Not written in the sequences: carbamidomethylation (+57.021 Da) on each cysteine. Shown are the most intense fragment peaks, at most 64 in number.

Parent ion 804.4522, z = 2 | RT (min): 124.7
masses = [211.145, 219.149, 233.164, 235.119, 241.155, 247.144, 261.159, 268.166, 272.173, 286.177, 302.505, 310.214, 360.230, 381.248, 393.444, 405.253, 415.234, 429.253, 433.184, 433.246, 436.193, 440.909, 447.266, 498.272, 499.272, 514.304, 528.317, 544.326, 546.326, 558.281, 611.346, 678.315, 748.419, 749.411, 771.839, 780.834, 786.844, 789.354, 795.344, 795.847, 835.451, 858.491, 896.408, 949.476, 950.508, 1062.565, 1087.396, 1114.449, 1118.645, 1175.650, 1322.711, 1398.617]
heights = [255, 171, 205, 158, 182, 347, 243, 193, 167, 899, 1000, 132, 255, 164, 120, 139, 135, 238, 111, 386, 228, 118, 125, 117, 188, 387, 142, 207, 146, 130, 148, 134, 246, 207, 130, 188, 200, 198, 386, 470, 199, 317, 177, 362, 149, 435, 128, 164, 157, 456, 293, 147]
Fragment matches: 286.18 = b3, 1175.65 = y10, 1062.57 = y9, 514.30 = y4, 433.25 = b4, 949.48 = y8, 1322.71 = y11, 360.23 = int VFL, 748.42 = y6, 436.19 = int NSPH, 544.33 = int PHPLV, 835.45 = y7, 268.17 = b3-H2O, 546.33 = b5, 528.32 = b5-H2O, 415.23 = b4-H2O, 310.21 = int PLV
Rank 1: SVVFLLNSPHPLVW
Assignment confidence: very strong
Other possibilities: none found
Modified residues: none | Monoisotopic mass: 1606.8871 Da | Explained intensity: 41%

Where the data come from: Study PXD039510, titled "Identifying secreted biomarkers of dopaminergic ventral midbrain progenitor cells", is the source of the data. Sample species: Homo sapiens. Sample details: method: label-free LC-MS/MS, Q Exactive HF-X. Proteolysis: trypsin. Tandem mass spectra were obtained by HCD.